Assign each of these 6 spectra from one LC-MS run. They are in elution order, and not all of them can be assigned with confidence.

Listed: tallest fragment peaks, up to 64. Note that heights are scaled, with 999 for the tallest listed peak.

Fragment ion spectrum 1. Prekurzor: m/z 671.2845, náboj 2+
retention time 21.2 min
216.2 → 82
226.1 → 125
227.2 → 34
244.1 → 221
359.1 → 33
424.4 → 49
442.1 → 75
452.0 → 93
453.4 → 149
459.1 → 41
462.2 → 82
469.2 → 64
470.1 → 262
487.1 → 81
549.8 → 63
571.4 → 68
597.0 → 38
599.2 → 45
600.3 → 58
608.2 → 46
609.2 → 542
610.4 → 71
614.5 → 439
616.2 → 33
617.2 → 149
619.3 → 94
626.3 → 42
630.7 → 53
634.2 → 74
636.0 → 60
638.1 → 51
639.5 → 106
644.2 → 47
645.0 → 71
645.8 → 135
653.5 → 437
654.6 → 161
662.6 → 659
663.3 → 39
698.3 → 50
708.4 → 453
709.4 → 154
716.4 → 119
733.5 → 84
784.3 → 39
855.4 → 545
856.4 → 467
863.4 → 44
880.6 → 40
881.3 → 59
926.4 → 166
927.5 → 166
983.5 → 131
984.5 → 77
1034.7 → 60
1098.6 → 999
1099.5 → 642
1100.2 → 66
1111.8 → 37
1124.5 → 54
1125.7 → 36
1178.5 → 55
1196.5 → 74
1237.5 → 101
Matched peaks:
y4: 462.2
y5 +M(+15.99): 609.2
y6 +V: 708.4
y7 +F: 855.4
y8 +A: 926.4
y9 +G: 983.5
y10 +N(+0.98): 1098.6
y10++: 549.8
y11++ +E: 614.5
b2 +NE: 244.1
b3 +N(+0.98): 359.1
b5 +GA: 487.1
b6 +F: 634.2
b7 +V: 733.5
b10 +M(+15.99)DE: 1124.5
b2-H2O: 226.1
b5-H2O: 469.2
b5-NH3: 470.1
b6-H2O: 616.2
b6-NH3: 617.2
b8-NH3: 863.4
b11-NH3: 1178.5
a2: 216.2
parent-H2O++: 662.6
y5 isotope: 610.4
y6 isotope: 709.4
y9 isotope: 984.5
y10 isotope: 1099.5
b10 isotope: 1125.7
Best hit: NEN(+0.98)GAFVM(+15.99)DEAK
Confidence: 0.99
Elemental formula: C55H84N14O23S
Cleavages seen: 9 of 11
Order taken from the database: D9-E10, A11-K12

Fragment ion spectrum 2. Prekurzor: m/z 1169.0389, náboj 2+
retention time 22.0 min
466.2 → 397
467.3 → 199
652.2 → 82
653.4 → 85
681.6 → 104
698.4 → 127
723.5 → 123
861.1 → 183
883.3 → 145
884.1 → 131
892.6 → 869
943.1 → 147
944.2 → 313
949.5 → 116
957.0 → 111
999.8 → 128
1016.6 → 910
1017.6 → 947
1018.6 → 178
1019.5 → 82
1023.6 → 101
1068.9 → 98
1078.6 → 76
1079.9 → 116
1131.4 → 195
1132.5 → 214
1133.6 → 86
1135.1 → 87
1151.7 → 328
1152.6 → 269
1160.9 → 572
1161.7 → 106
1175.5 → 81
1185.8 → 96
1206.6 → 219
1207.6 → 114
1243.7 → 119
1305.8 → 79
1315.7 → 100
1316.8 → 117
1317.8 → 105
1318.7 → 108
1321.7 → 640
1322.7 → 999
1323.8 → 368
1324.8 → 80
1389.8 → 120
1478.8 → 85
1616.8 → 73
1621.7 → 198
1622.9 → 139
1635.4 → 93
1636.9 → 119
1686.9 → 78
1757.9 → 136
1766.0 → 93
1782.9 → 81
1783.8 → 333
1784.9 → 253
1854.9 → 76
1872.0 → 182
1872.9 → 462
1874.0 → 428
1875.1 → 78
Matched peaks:
y4: 466.2
y7 +AAD: 723.5
y10 +GVH: 1016.6
y16: 1782.9
b8: 949.5
b9 +E: 1078.6
b10 +Q: 1206.6
b11 +N(+0.98): 1321.7
b17: 1872.0
b17-NH3: 1854.9
b10 isotope: 1207.6
Best hit: IAQIEPC(+57.02)HEQN(+0.98)GVHAADGYAR
Confidence: 0.70

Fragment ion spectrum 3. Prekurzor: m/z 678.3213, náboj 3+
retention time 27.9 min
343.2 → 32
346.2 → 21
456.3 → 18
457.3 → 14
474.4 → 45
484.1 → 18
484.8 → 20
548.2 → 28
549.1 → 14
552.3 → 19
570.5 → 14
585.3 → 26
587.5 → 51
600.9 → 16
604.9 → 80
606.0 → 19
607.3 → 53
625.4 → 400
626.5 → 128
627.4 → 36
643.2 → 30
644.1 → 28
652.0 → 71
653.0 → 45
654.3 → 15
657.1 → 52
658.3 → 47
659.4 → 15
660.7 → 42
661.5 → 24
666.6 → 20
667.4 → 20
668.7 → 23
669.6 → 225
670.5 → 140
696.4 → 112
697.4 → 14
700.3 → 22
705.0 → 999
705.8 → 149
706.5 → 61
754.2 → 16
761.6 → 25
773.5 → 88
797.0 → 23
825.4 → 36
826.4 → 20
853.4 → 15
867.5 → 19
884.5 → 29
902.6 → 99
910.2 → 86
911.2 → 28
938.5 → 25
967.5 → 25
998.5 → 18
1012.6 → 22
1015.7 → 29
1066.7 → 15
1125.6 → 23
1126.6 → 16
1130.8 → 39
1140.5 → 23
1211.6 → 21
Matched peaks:
y10: 967.5
y11++ +Q: 548.2
y12++ +I: 604.9
y13++ +E: 669.6
y14++ +A: 705.0
y15++ +I: 761.6
y16++ +A: 797.0
y18++ +PE: 910.2
b6: 625.4
b7 +A: 696.4
b8 +E: 825.4
b9 +I: 938.5
b6 isotope: 626.5
b7 isotope: 697.4
b8 isotope: 826.4
Best hit: LTPEAIAEIQNN(+0.98)GGDSSMGK
Confidence: 0.85
Elemental formula: C83H137N23O34S
Cleavages seen: 8 of 19
Order taken from the database: L1-T2, P3-E4, N11-K20

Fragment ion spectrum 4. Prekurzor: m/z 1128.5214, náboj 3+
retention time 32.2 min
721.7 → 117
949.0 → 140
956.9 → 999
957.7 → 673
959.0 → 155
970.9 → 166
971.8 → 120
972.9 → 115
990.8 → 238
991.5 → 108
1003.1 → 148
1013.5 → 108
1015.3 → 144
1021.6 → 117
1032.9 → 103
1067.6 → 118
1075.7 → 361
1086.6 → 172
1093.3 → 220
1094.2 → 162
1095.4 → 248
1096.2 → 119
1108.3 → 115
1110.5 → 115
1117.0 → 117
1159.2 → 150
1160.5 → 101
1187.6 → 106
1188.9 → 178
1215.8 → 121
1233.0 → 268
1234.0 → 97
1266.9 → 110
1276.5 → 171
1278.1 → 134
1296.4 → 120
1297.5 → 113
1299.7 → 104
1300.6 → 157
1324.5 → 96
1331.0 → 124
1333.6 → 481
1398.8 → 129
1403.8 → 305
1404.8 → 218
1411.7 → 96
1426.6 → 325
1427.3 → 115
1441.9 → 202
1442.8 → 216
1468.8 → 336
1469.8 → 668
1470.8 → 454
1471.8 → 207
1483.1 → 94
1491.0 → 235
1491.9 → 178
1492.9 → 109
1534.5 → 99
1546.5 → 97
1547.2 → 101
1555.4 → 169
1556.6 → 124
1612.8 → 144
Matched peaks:
y18++: 1021.6
y19++ +F: 1095.4
y20++ +Q: 1159.2
y22++ +SF: 1276.5
y23++ +N: 1333.6
y25++ +GE: 1426.6
y26++ +E: 1491.0
y27++ +E: 1555.4
Best hit: LC(+57.02)EEGENSFQFSYEDDMSIKDKINAIATK selected as M+1
Confidence: 0.70
Alternative assignments: LC(+57.02)EEGENSFQFSYEDDMSIKDKIN(+0.98)AIATK (0.15)

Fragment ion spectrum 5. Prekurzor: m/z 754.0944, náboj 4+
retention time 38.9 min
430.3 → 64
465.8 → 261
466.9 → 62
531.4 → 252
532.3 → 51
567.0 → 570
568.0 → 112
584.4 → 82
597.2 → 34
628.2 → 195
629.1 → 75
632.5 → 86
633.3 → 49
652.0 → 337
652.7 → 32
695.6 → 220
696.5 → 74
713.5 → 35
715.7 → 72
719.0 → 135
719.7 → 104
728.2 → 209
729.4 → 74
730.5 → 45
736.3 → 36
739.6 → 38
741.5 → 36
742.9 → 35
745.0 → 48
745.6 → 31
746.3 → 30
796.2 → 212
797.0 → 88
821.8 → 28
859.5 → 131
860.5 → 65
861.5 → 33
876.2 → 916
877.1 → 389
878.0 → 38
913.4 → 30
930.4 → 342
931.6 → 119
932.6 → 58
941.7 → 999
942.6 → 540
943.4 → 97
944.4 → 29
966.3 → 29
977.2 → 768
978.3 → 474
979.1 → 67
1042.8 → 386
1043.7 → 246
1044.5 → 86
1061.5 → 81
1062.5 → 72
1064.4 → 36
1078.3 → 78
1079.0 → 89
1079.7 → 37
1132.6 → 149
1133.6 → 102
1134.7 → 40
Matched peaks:
y14++: 796.2
y15++ +C(+57.02): 876.2
y15+++: 584.4
y16++ +M: 941.7
y16+++: 628.2
y17++ +A: 977.2
y17+++: 652.0
y18++ +M: 1042.8
y18+++: 695.6
b6: 597.2
b7 +M: 728.2
b8 +M: 859.5
b9 +A: 930.4
b9++: 465.8
b10 +M: 1061.5
b11 +A: 1132.6
b11++: 567.0
b12++ +M: 632.5
b7 isotope: 729.4
b8 isotope: 860.5
b9 isotope: 931.6
b11 isotope: 1133.6
Best hit: PLLDSAMMAMAMC(+57.02)C(+57.02)GLSSAIINPC(+57.02)DKR
Confidence: 0.90
Elemental formula: C122H209N35O39S7
Cleavages seen: 8 of 26
Source protein: Carbon monoxide dehydrogenase (acsE, A0A0U3EME7)
Order taken from the database: P1-A6, C14-R27

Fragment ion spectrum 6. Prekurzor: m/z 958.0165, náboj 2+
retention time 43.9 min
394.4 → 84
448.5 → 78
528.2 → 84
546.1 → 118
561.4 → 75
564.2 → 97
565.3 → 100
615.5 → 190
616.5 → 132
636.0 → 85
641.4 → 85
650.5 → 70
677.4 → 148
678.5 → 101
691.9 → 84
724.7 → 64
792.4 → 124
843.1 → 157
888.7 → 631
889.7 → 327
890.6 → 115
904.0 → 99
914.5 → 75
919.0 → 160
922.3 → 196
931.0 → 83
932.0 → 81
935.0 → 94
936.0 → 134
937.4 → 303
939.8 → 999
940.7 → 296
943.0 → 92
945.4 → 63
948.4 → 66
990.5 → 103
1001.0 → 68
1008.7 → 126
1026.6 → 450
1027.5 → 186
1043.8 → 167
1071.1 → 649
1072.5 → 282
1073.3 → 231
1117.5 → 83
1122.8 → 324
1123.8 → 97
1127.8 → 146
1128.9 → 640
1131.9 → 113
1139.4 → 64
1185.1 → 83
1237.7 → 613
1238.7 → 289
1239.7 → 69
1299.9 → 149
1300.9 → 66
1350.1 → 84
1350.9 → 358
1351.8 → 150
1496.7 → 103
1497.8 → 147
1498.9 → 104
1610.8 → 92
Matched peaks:
y5: 565.3
y6 +L: 678.5
y8 +PI: 888.7
y10 +YA: 1122.8
y11 +D: 1237.7
y12 +I: 1350.9
y13 +F: 1497.8
b5: 564.2
b6 +I: 677.4
b7 +D: 792.4
b9 +YA: 1026.6
b13: 1496.7
parent-H2O++: 948.4
y8 isotope: 889.7
b9 isotope: 1027.5
y10 isotope: 1123.8
y11 isotope: 1238.7
y12 isotope: 1351.8
y13 isotope: 1498.9
Best hit: DTLSFIDYAPILFISAK selected as M+1
Confidence: 0.99
Elemental formula: C92H140N18O26
Cleavages seen: 8 of 16
Source protein: GTPase Der (der, A0AAC9W401)
Order taken from the database: D1-S4, Y8-A9, P10-I11, I14-K17

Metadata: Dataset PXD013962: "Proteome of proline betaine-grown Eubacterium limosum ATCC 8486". Species: Eubacterium limosum. Recorded for this sample: strain: ATCC 8486; material: cells; medium: defined medium with 50 mM proline betaine; treatment: growth substrate proline betaine. Enzyme: trypsin. Mass spectrometer used: Orbitrap Fusion. Low-resolution MS/MS; allow 0.5 m/z on fragment masses.